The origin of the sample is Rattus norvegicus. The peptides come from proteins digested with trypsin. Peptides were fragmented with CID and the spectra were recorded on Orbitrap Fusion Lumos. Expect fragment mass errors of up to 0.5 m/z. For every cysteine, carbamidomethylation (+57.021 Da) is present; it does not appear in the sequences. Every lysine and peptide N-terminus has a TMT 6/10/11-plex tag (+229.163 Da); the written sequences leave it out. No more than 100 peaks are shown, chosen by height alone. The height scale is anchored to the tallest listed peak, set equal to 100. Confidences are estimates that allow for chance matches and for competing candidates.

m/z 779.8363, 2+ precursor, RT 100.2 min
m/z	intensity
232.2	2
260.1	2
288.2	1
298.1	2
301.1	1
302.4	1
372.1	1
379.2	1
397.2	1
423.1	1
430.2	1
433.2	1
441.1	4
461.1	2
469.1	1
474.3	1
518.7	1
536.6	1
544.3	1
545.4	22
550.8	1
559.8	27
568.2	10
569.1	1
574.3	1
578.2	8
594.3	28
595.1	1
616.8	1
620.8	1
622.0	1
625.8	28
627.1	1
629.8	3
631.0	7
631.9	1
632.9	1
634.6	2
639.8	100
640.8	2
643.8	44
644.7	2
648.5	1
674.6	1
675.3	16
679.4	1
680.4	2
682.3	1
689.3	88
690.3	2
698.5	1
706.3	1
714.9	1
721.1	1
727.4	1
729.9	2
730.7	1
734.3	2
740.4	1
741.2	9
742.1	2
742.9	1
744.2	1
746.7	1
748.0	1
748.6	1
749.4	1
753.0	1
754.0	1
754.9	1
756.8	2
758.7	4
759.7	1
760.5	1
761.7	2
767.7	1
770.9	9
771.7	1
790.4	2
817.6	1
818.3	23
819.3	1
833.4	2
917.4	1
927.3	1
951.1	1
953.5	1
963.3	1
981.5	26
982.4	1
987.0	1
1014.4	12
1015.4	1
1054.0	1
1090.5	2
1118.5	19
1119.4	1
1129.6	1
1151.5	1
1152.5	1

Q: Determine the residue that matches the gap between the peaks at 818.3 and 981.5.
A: That is a gap of 163.2, so it matches tyrosine (Y) (residue mass 163.1).

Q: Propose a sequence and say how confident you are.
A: AEDSGEYHCVY
Probability: 99%

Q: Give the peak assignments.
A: y3 441.1, y4 578.2, y5 741.2, y8 1014.4, y10 2+ 629.8, b3 545.4, b5 689.3, b6 818.3, b7 981.5, b8 1118.5, b8 2+ 559.8, b9 2+ 639.8, b9-H2O 2+ 631.0, prec-H2O 2+ 770.9, b5 M+1 690.3, y5 M+1 742.1, b6 M+1 819.3, b7 M+1 982.4, y8 M+1 1015.4, b8 M+1 1119.4

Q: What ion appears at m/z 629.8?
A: At m/z 629.8 the ion is y10 2+, which denotes the last 10 residues (EDSGEYHCVY), charge 2+.

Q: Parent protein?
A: Neuroplastin (Nptn, P97546), residues 209 to 219.